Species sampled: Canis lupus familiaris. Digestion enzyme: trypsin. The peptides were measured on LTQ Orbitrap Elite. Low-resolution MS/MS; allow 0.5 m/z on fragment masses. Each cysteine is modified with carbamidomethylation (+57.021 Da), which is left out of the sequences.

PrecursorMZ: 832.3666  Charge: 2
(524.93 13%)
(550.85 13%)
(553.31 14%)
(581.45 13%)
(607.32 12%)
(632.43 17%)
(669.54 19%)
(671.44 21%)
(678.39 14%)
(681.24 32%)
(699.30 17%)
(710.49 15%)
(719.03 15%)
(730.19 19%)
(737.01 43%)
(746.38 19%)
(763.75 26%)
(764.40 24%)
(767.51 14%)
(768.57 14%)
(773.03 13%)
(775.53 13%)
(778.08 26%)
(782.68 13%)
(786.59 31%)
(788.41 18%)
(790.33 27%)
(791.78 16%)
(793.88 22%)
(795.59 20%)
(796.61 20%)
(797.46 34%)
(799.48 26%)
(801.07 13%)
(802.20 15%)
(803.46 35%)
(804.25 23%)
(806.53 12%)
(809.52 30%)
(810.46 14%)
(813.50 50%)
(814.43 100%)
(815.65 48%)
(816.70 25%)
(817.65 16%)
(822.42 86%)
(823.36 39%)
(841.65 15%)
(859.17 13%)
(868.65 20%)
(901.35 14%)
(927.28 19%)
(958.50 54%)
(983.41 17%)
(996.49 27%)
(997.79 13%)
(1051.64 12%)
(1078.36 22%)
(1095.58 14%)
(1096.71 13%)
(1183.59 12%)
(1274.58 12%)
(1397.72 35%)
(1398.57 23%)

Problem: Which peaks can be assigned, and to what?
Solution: y4 = 553.31 | y5 +Q = 681.24 | y6 +N = 795.59 | y7 +Y = 958.50 | y8 +H = 1095.58 | y12 = 1397.72 | b9 = 983.41 | b11 +QY = 1274.58 | y12 13C = 1398.57

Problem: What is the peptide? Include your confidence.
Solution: HEGSTGHYNQYSQR
Conf.: very high, 99%
Other candidates: -

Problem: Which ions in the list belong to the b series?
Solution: b9 and b11.

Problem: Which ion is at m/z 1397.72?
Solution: Peak at m/z 1397.72, assigned y12: the last 12 residues (GSTGHYNQYSQR), charge 1+.

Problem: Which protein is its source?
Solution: Fibronectin (FN1, Q28275), residues 2165 to 2178; the same sequence is also encoded elsewhere (other genes: 2).